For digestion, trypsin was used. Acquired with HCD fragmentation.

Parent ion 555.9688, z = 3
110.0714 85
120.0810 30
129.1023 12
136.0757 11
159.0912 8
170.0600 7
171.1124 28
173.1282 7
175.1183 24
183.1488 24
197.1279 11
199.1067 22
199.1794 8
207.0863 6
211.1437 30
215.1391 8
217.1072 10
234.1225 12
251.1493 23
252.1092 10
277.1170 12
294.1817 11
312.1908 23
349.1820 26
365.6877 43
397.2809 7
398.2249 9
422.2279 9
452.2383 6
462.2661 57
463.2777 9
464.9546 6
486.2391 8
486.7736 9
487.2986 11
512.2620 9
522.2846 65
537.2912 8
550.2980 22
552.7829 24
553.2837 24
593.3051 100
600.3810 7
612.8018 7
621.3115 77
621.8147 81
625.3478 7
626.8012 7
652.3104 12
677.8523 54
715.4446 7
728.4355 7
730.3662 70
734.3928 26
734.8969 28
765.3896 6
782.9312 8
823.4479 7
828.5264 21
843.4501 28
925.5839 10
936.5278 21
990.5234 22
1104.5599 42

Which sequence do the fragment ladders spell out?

Precursor (3+) at m/z 555.9688: neutral mass 1664.885 Da.

y ions: C-terminus first, starting mass water plus a proton (19.018):
y1 175.1183: +156.1005 = R
y3 349.1820: +174.0637 = perhaps S + S
y4 462.2661: +113.0841 = L/I
y5 593.3051: +131.0390 = M
y6 730.3662: +137.0611 = H
y7 843.4501: +113.0839 = L/I
y8 990.5234: +147.0733 = F
y9 1104.5599: +114.0365 = N
From the final y ion to the full peptide (MH+): 561.33 = a gap, not read here

For the b series, read from the N-terminus and start from a proton (1.007):
b2 199.1067: +198.0994 = a gap consistent with P + T
b3 312.1908: +113.0841 = L/I
b ion 823.4479: +511.2571 = a gap, not read here
b ion 936.5278: +113.0799 = L/I

From b 312.1908, y 1104.5599 and the neutral mass: 250.15 = a gap consistent with H + L/I

These steps get as far as (198.0994 Da)L(250.15 Da)NFLHML(174.0637 Da)R, leaving the gaps open. I and L are not distinguished.

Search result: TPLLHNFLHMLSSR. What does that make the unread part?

The gap of 198.0994 is TP, calculated 198.100.
The gap of 250.15 is LH, calculated 250.143.
The gap of 174.0637 is SS, calculated 174.064.
Peptide mass: 1664.882 Da (calculated).

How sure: 99%
Ion assignments: y5 (593.31) | Imm-H (110.07) | y10^2 isotope (621.81) | y10^2 (621.31) | y6 (730.37) | y13^3 (522.28) | y4 (462.27) | y11^2 (677.85) | y6^2 (365.69) | y9 (1104.56) | Imm-F (120.08) | internal-PL (211.14) | a2 (171.11) | y7 (843.45) | y12^2 isotope (734.90) | y3 (349.18) | y12^2 (734.39) | y9^2 isotope (553.28) | y9^2 (552.78) | internal-PL-CO (183.15) | y1 (175.12) | internal-LH (251.15) | b3 (312.19) | b2 (199.11) | precursor-NH3^3 (550.30) | y8 (990.52) | b8 (936.53) | b3-H2O (294.18) | internal-HN (252.11) | internal-LHNF (512.26) | y7^2 (422.23) | b9^2 (537.29) | y13^2 (782.93) | y10-NH3^2 (612.80) | b7 (823.45) | y11^3 (452.24)